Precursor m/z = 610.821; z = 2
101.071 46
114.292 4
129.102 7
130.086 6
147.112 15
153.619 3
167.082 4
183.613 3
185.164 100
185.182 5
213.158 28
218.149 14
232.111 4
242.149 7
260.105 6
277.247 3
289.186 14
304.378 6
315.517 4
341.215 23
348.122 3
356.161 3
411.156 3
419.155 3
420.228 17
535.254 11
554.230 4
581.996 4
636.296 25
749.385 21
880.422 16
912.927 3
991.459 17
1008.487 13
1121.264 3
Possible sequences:
* VIQMLTDMAAK (prob. 99%)
Chemical formula: C52H93N13O16S2
Theoretical neutral mass: 1219.6305 Da
Bond coverage: 9 of 10
Fragment annotation: 185.164 a2+, 101.071 imm Q, 213.158 b2+, 636.296 y6+, 341.215 b3+, 749.385 y7+, 420.228 y4+, 991.459 y9-NH3+, 880.422 y8+, 147.112 y1+, 289.186 y3+, 218.149 y2+, 1008.487 y9+, 535.254 y5+, 129.102 y1-H2O+, 242.149 int. IQ, 260.105 int. QM, 130.086 y1-NH3+, 232.111 int. QM-CO, 419.155 int. TDMA, 348.122 int. TDM

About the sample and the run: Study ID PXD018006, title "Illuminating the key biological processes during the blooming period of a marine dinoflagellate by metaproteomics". Origin (species): Prorocentrum donghaiense. Experimental condition: material: cells (field phytoplankton); setting: coastal sea, dinoflagellate bloom area; extract: tryptic peptides, high-pH reversed-phase fraction. Proteolysis: trypsin. Precursors were fragmented using HCD; instrument: Q Exactive HF.